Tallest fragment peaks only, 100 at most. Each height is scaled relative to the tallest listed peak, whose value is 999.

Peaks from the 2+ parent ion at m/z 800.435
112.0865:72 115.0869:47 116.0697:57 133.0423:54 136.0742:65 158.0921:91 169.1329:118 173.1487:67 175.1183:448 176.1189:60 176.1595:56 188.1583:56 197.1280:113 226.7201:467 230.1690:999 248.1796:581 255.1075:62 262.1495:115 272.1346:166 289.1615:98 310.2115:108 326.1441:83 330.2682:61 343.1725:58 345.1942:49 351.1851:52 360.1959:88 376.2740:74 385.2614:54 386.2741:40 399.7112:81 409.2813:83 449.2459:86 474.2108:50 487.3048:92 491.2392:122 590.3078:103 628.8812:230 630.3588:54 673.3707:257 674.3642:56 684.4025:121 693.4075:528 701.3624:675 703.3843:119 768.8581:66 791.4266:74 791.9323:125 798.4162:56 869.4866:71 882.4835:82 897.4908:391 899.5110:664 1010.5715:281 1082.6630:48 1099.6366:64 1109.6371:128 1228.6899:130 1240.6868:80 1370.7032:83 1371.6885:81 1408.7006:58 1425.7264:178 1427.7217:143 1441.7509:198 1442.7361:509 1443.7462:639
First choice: (+42.01)-GDEK(+229.16)PVIVMANR
Confidence in the match: 0.99
Close rivals: nothing close
Modified residues: acetylation on the N-terminus and a TMT 6/10/11-plex tag on K4
Cleavages seen: 10 of 11
Protein match: Protein CONTINUOUS VASCULAR RING 1 (COV1, F4IUE7)
Protein's organism: Arabidopsis thaliana
Peak labels:
m/z 175.1183: y1
m/z 289.1615: y2
m/z 360.1959: y3
m/z 491.2392: y4
m/z 590.3078: y5
m/z 703.3843: y6
m/z 899.5110: y8
m/z 628.8812: y9^2+
m/z 693.4075: y10^2+
m/z 701.3624: b4
m/z 798.4162: b5
m/z 897.4908: b6
m/z 449.2459: b6^2+
m/z 1010.5715: b7
m/z 1109.6371: b8
m/z 1240.6868: b9
m/z 158.0921: y1-NH3
m/z 272.1346: y2-NH3
m/z 343.1725: y3-NH3
m/z 474.2108: y4-NH3
m/z 882.4835: y8-NH3
m/z 684.4025: y10-H2O^2+
m/z 673.3707: a4
m/z 869.4866: a6
m/z 791.4266: precursor-H2O^2+
m/z 791.9323: precursor-NH3^2+
m/z 169.1329: internal-PV-CO
m/z 197.1280: internal-PV
m/z 310.2115: internal-PVI
m/z 409.2813: internal-PVIV
m/z 487.3048: internal-EK(+229.16)
m/z 112.0865: imm(R-NH3)
m/z 230.1690: cleaved tag
m/z 176.1189: y1 M+1
m/z 674.3642: a4 M+1

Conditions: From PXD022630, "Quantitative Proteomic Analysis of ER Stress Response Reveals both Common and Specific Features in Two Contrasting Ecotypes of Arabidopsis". The analysed material came from Arabidopsis thaliana. Sample details: material: whole seedlings. Protease used: trypsin. Fragmentation: HCD; instrument: Q Exactive.